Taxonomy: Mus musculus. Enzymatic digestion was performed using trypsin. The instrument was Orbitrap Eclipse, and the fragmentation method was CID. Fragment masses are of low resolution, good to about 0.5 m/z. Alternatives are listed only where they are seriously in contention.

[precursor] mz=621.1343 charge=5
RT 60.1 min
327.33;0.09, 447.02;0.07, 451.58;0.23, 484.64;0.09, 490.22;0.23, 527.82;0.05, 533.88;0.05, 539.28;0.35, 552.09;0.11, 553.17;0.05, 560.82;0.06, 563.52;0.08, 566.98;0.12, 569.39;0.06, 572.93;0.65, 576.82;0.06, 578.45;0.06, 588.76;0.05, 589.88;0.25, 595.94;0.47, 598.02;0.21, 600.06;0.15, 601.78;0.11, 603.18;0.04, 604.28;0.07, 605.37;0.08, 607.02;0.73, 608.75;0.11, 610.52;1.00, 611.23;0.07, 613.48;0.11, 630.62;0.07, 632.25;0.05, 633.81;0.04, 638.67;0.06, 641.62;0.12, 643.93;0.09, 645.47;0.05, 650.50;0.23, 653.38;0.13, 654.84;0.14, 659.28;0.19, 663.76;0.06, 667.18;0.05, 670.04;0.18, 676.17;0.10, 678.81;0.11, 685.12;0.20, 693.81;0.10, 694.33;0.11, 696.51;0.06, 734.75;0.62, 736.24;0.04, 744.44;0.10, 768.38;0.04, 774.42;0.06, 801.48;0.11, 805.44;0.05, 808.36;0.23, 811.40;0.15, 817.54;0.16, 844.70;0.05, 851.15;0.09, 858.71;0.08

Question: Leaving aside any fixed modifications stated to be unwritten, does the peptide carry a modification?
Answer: Yes, it has a TMTpro tag on the N-terminus, a TMTpro tag on K2 and a TMTpro tag on K21.

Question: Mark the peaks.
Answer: 653.38 -> y3, 327.33 -> y3 2+, 607.02 -> y9 2+, 650.50 -> y10 2+, 694.33 -> y11 2+, 744.44 -> y12 2+, 613.48 -> b6 2+, 670.04 -> b7 2+, 734.75 -> b8 2+, 858.71 -> b10 2+

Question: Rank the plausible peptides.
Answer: (+304.21)-TK(+304.21)SENGLEFTSSGSANTETTK(+304.21)
Probability: 99%

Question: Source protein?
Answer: Non-selective voltage-gated ion channel VDAC1 (Vdac1, Q60932), residues 46 to 66.